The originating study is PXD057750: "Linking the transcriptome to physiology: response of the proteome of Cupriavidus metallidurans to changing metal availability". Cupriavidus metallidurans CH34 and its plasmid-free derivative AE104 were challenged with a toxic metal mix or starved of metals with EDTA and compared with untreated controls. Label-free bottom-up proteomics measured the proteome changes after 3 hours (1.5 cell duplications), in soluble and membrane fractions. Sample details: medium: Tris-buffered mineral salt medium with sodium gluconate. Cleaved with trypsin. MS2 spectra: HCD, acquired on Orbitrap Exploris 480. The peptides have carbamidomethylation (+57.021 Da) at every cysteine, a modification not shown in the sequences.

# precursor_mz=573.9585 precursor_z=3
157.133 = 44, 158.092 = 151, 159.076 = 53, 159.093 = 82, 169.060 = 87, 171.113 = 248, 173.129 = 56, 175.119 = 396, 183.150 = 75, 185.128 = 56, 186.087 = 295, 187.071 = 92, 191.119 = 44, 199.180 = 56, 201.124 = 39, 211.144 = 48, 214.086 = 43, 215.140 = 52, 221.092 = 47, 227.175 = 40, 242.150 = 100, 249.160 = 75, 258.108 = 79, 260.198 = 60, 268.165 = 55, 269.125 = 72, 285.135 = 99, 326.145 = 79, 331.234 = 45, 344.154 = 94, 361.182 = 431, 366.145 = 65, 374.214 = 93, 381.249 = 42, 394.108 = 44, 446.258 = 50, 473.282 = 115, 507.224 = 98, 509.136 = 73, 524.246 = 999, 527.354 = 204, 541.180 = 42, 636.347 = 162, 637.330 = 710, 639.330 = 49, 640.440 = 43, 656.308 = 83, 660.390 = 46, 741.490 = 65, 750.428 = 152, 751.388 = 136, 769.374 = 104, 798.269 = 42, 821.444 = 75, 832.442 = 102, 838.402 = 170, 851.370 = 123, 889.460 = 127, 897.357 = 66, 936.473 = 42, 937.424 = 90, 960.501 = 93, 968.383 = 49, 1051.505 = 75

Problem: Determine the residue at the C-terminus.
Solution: Arginine [R].

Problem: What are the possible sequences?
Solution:
1. FHWQGLLSDYVQAR 0.99

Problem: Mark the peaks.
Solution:
* 175.119 = y1
* 374.214 = y3
* 473.282 = y4
* 636.347 = y5
* 838.402 = y7
* 285.135 = b2
* 769.374 = b6
* 158.092 = y1-NH3
* 159.093 = imm(W)
Likely also present: AVAFM[Oxidation]MDDALLYGER (3+, m/z 573.27): b2 171.113, b3 242.150, y3 361.182, y4 524.246, y5 637.330, y8 936.473, b9 968.383, y9 1051.505